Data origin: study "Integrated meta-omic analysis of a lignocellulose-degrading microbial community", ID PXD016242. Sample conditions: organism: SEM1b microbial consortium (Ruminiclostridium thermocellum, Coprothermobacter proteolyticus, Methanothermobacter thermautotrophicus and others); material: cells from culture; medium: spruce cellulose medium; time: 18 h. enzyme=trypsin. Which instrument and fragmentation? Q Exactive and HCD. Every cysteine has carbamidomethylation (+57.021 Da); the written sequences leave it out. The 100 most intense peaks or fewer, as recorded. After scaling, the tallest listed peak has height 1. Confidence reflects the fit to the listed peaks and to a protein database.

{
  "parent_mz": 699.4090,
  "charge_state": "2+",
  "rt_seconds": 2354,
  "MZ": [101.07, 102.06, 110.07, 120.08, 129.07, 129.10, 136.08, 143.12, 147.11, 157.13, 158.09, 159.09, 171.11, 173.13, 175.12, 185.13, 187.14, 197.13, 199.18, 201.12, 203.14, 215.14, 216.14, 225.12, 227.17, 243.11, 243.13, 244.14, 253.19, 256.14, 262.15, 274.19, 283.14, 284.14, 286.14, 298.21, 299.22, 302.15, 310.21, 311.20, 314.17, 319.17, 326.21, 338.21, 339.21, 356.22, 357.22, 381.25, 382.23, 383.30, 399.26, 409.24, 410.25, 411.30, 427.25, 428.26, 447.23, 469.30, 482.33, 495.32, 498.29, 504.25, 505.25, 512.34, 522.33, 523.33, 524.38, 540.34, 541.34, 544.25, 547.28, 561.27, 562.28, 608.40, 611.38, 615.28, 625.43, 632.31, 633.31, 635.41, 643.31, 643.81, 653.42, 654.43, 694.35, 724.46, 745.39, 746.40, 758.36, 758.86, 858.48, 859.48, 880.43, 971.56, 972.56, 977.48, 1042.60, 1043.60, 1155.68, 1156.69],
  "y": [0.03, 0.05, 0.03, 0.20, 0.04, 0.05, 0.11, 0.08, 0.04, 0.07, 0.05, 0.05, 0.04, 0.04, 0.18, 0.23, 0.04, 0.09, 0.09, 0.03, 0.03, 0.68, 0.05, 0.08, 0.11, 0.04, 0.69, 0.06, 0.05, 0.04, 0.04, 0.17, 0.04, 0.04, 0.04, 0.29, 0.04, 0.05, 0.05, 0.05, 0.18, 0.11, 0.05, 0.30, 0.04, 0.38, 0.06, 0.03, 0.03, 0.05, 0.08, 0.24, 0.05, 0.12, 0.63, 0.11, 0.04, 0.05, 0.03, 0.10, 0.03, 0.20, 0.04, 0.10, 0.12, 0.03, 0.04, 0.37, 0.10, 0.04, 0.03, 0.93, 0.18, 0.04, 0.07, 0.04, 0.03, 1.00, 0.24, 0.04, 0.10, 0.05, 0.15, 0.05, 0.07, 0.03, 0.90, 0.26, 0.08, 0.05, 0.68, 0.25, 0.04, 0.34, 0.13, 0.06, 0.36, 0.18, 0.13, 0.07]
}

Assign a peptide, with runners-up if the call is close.
EIIALLLAGGQGSR (confidence 95%)

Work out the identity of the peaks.
y1 +R: 175.12
y2 +S: 262.15
y3 +G: 319.17
y4 +Q: 447.23
y5 +G: 504.25
y6 +G: 561.27
y7 +A: 632.31
y8 +L: 745.39
y9 +L: 858.48
y10 +L: 971.56
y11 +A: 1042.60
y12 +I: 1155.68
b2 +EI: 243.13
b3 +I: 356.22
b4 +A: 427.25
b5 +L: 540.34
b6 +L: 653.42
y1-NH3: 158.09
y2-H2O: 244.14
y3-NH3: 302.15
y6-NH3: 544.25
y7-NH3: 615.28
b2-H2O: 225.12
b3-H2O: 338.21
b4-H2O: 409.24
b5-H2O: 522.33
b6-H2O: 635.41
a1: 102.06
a2: 215.14
a4: 399.26
a5: 512.34
a6: 625.43
internal AG: 129.07
internal IA-CO: 157.13
internal IA: 185.13
internal II-CO: 199.18
internal II: 227.17
internal GGQ: 243.11
internal IIA: 298.21
internal IIAL: 411.30
immonium Q: 101.07
a2 iso1: 216.14
internal IIA iso1: 299.22
b3-H2O iso1: 339.21
b3 iso1: 357.22
b4-H2O iso1: 410.25
b4 iso1: 428.26
y5 iso1: 505.25
b5-H2O iso1: 523.33
b5 iso1: 541.34
y6 iso1: 562.28
y7 iso1: 633.31
b6 iso1: 654.43
y8 iso1: 746.40
y9 iso1: 859.48
y10 iso1: 972.56
y11 iso1: 1043.60
y12 iso1: 1156.69
Probably co-isolated: AVDIVHHPDSVDFTVVSPWFTGDVR [z=4] - b2 171.11, y2 274.19, b3 286.14, b5 498.29, y5 547.28, y6 694.35, y7 880.43, y8 977.48